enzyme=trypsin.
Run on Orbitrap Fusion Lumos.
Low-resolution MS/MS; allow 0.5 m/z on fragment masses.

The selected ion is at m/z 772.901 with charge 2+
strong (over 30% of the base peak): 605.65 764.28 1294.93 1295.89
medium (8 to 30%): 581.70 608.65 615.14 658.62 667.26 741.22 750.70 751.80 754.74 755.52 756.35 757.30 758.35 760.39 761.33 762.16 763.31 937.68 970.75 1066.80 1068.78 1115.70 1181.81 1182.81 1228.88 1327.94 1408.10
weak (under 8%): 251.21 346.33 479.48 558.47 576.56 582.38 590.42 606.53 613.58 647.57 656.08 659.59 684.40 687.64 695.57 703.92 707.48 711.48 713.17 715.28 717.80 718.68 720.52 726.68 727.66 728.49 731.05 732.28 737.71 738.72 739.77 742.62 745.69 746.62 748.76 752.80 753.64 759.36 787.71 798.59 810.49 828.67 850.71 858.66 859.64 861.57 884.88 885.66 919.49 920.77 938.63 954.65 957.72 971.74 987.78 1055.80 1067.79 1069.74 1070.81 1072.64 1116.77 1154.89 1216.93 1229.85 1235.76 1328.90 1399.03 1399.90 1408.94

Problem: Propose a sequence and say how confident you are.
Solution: HILDESYEQLVAK (very strong)

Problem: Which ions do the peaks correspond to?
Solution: b4+ at 479.48, b5+ at 608.65, b10++ at 615.14, y6+ at 687.64, b6+ at 695.57, precursor-H2O++ at 764.28, y7+ at 850.71, b7+ at 858.66, y8-NH3+ at 920.77, y8+ at 937.68, y8+ M+1 at 938.63, b8+ at 987.78, y9+ at 1066.80, y9+ M+1 at 1067.79, b9+ at 1115.70, b9+ M+1 at 1116.77, y10+ at 1181.81, y10+ M+1 at 1182.81, b10+ at 1228.88, b10+ M+1 at 1229.85, y11+ at 1294.93, y11+ M+1 at 1295.89, b11+ at 1327.94, b11+ M+1 at 1328.90, b12+ at 1399.03, b12+ M+1 at 1399.90, y12+ at 1408.10, y12+ M+1 at 1408.94

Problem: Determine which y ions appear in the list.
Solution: y6, y7, y8, y9, y10, y11 and y12.

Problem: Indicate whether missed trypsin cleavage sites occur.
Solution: It has none.

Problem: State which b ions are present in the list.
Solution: b4, b5, b6, b7, b8, b9, b10, b11 and b12.

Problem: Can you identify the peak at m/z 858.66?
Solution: The ion observed at m/z 858.66 is b7+. It represents the first 7 residues (HILDESY), charge 1+.